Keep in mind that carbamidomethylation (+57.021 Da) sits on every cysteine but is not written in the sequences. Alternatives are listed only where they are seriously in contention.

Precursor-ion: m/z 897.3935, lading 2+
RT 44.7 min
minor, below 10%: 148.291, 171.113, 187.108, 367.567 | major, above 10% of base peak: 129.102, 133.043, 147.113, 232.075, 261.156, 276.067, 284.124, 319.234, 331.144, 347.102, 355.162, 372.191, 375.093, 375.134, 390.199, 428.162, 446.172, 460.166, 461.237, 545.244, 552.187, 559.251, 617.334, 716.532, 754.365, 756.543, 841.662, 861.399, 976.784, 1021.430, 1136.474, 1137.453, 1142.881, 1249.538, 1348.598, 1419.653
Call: VDCAVLDCEDGVAENK
Conf.: 99%
Molecular formula: C71H116N20O30S2; Precursor mass error: +6.5 ppm; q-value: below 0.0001; Protein match: Citramalyl-CoA lyase, mitochondrial (Clybl, Q8R4N0); Residues: 65-80; Observed mass: 1792.772 Da
Marked peaks:
129.102,y1-H2O
133.043,imm(C(cam))
147.113,y1
171.113,AV internal
187.108,a2
232.075,CA internal
261.156,y2
276.067,DC internal
331.144,CAV internal
347.102,DCA internal
372.191,y3-H2O
375.134,b3
390.199,y3
428.162,b4-H2O
446.172,b4
461.237,y4
545.244,b5
617.334,y6
861.399,y8
1021.430,y9
1136.474,y10
1249.538,y11
1348.598,y12
1419.653,y13

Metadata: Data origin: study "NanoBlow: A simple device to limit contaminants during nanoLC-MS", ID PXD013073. The sample was taken from Mus musculus. Conditions of this sample: material: brain tryptic digest; dose: 100 ng peptide injected. Digestion was done with trypsin. Instrument: Q Exactive; fragmentation: HCD.